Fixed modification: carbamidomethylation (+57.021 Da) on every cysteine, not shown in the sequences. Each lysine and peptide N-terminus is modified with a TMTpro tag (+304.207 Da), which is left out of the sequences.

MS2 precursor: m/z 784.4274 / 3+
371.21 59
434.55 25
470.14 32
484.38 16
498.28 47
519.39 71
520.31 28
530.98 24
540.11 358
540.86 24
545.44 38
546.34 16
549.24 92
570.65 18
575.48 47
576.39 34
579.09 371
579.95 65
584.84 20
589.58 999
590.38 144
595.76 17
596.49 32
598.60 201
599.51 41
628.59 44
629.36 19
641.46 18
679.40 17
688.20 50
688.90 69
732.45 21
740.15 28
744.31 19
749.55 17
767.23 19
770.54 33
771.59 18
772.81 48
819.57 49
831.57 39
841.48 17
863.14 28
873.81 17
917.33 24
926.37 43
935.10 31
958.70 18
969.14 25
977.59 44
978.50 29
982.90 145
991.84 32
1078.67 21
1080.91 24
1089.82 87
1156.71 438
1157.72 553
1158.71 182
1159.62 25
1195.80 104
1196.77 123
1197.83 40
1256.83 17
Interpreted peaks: 545.44 -> y4 | 1156.71 -> y9 | 579.09 -> y9(2+) | 628.59 -> y10(2+) +V | 917.33 -> y17(2+) | 519.39 -> b2 +DV | 770.54 -> b5 +PPG | 549.24 -> b9(2+) | 1195.80 -> b10 +V | 598.60 -> b10(2+) | 740.15 -> b12(2+) +PW | 977.59 -> b8-H2O | 1078.67 -> b9-H2O | 540.11 -> b9-H2O(2+) | 589.58 -> b10-H2O(2+) | 520.31 -> b2 iso1 | 546.34 -> y4 iso1 | 771.59 -> b5 iso1 | 978.50 -> b8-H2O iso1
Possible identities:
- DVPPGPAGTVPWTVQEQLR, 90%
Modifications: only the fixed ones
Theoretical neutral mass: 2350.2606 Da
Precursor error: -0.1 ppm
Matched intensity: 55%
Bonds covered: 6 of 18
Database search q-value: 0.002
Organism: Streptomyces venezuelae
Observed mass: 2350.260 Da
Order not shown by the fragments: D1-V2, P3-G5, P6-T9, P11-W12, T13-Q15, E16-R19

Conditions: The material is from Streptomyces venezuelae. Sample details: strain: NRRL B-65442; material: mycelium from agar colonies; time: 5 days; mixed channels: wild type and mtrA deletion, each on MYM agar and R2YE agar; genome: NZ_CP018074.1. Peptides were generated by digestion with trypsin. The measurements used Orbitrap Eclipse as the mass spectrometer and CID for fragmentation. Fragment m/z values are accurate only to about 0.5.